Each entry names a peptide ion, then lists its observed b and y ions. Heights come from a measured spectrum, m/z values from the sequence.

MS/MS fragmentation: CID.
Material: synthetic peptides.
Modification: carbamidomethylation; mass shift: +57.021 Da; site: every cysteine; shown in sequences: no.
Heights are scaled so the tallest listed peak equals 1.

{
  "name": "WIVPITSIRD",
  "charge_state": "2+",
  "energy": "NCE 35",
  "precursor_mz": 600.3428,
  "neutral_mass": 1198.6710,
  "peakList": [[290.146, 0.03, "y2"], [300.171, 0.34, "b2"], [352.701, 0.01, "y6^2+"], [399.239, 0.26, "b3"], [401.227, 0.04, "y7^2+"], [403.230, 0.02, "y3"], [450.761, 0.13, "y8^2+"], [490.262, 0.06, "y4"], [496.292, 0.02, "b4"], [507.303, 0.04, "y9^2+"], [533.824, 0.52, "b9^2+"], [591.310, 0.55, "y5"], [609.376, 0.01, "b5"], [704.394, 0.01, "y6"], [710.424, 0.02, "b6"], [797.456, 0.02, "b7"], [801.446, 1.00, "y7"], [900.515, 0.27, "y8"], [910.540, 0.02, "b8"], [1013.599, 0.01, "y9"], [1066.641, 0.01, "b9"]]
}

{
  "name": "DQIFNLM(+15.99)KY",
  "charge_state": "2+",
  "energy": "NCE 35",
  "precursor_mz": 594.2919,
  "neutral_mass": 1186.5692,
  "peakList": [[182.081, 0.04, "y1"], [244.093, 0.60, "b2"], [310.176, 0.26, "y2"], [357.177, 0.35, "b3"], [416.207, 0.01, "y6^2+"], [457.212, 0.19, "y3"], [472.749, 0.04, "y7^2+"], [503.755, 0.20, "b8^2+"], [504.245, 0.29, "b4"], [536.778, 0.03, "y8^2+"], [570.296, 0.13, "y4"], [618.288, 0.09, "b5"], [684.339, 0.38, "y5"], [731.372, 0.17, "b6"], [831.407, 1.00, "y6"], [878.408, 0.37, "b7"], [944.491, 0.66, "y7"], [1006.503, 0.20, "b8"], [1072.550, 0.01, "y8"]]
}

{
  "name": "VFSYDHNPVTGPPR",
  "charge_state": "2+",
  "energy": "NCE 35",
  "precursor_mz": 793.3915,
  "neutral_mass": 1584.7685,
  "peakList": [[247.144, 0.01, "b2"], [272.172, 0.01, "y2"], [334.176, 0.02, "b3"], [362.211, 0.01, "y7^2+"], [369.224, 0.06, "y3"], [419.233, 0.01, "y8^2+"], [426.246, 0.16, "y4"], [432.188, 0.01, "b7^2+"], [487.762, 0.10, "y9^2+"], [497.239, 0.01, "b4"], [527.294, 0.19, "y5"], [530.248, 0.02, "b9^2+"], [545.275, 0.02, "y10^2+"], [609.283, 0.01, "b11^2+"], [612.266, 0.05, "b5"], [626.807, 0.10, "y11^2+"], [670.323, 0.39, "y12^2+"], [706.336, 0.02, "b13^2+"], [723.415, 1.00, "y7"], [743.857, 0.15, "y13^2+"], [749.325, 0.19, "b6"], [837.458, 0.40, "y8"], [863.368, 0.39, "b7"], [960.421, 0.02, "b8"], [974.517, 0.31, "y9"], [1059.489, 0.10, "b9"], [1089.544, 0.16, "y10"], [1160.537, 0.07, "b10"], [1217.559, 0.06, "b11"], [1252.607, 0.03, "y11"], [1314.611, 0.01, "b12"], [1339.639, 0.07, "y12"], [1411.664, 0.01, "b13"], [1486.707, 0.01, "y13"]]
}

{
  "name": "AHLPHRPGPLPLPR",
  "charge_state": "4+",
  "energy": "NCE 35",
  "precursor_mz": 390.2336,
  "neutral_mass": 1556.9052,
  "peakList": [[136.589, 0.01, "y2^2+"], [175.119, 0.02, "y1"], [186.105, 0.01, "b5^3+"], [193.132, 0.01, "y3^2+"], [209.103, 0.02, "b2"], [210.124, 0.01, "b4^2+"], [238.138, 0.01, "b6^3+"], [241.658, 0.34, "y4^2+"], [270.489, 0.01, "b7^3+"], [272.172, 0.23, "y2"], [278.653, 0.01, "b5^2+"], [289.496, 0.01, "b8^3+"], [298.200, 0.01, "y5^2+"], [321.847, 0.01, "b9^3+"], [322.187, 0.17, "b3"], [346.726, 0.01, "y6^2+"], [356.704, 0.02, "b6^2+"], [359.542, 1.00, "b10^3+"], [380.565, 0.01, "y10^3+"], [385.256, 0.03, "y3"], [405.230, 0.01, "b7^2+"], [412.916, 0.01, "y11^3+"], [423.763, 0.01, "y8^2+"], [429.588, 0.08, "b12^3+"], [433.741, 0.12, "b8^2+"], [482.267, 0.62, "b9^2+"], [482.309, 0.62, "y4"], [496.297, 0.01, "y13^3+"], [538.809, 0.72, "b10^2+"], [556.299, 0.01, "b5"], [570.343, 0.01, "y10^2+"], [587.336, 0.01, "b11^2+"], [595.393, 0.01, "y5"], [618.870, 0.01, "y11^2+"], [643.878, 0.01, "b12^2+"], [675.412, 0.01, "y12^2+"], [692.404, 0.01, "b13^2+"], [692.445, 0.01, "y6"], [712.400, 0.01, "b6"], [743.941, 0.01, "y13^2+"], [809.453, 0.01, "b7"], [846.520, 0.01, "y8"], [866.474, 0.01, "b8"]]
}

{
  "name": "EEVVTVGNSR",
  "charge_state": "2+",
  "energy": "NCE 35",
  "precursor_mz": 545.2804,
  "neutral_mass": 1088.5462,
  "peakList": [[175.119, 0.01, "y1"], [259.092, 0.07, "b2"], [262.151, 0.05, "y2"], [317.169, 0.01, "y6^2+"], [358.161, 0.12, "b3"], [366.704, 0.04, "y7^2+"], [376.194, 0.10, "y3"], [416.238, 0.06, "y8^2+"], [433.215, 1.00, "y4"], [457.229, 0.12, "b4"], [480.759, 0.01, "y9^2+"], [532.284, 0.29, "y5"], [558.277, 0.05, "b5"], [633.331, 0.93, "y6"], [657.345, 0.13, "b6"], [714.367, 0.03, "b7"], [732.400, 0.32, "y7"], [828.410, 0.01, "b8"], [831.468, 0.15, "y8"], [915.442, 0.01, "b9"], [960.511, 0.05, "y9"]]
}

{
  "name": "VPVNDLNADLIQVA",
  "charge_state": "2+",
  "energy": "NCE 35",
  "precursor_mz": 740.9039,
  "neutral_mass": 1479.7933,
  "peakList": [[296.197, 0.04, "b3"], [317.182, 0.21, "y3"], [410.240, 0.05, "b4"], [430.266, 0.11, "y4"], [525.267, 0.07, "b5"], [543.350, 0.08, "y5"], [638.351, 0.36, "b6"], [658.377, 0.19, "y6"], [729.414, 0.31, "y7"], [752.394, 0.12, "b7"], [823.431, 0.22, "b8"], [843.457, 0.13, "y8"], [938.458, 0.28, "b9"], [1051.542, 0.54, "b10"], [1071.568, 0.03, "y10"], [1164.626, 1.00, "b11"], [1185.611, 0.03, "y11"], [1284.679, 0.01, "y12"], [1292.684, 0.64, "b12"], [1381.732, 0.01, "y13"]]
}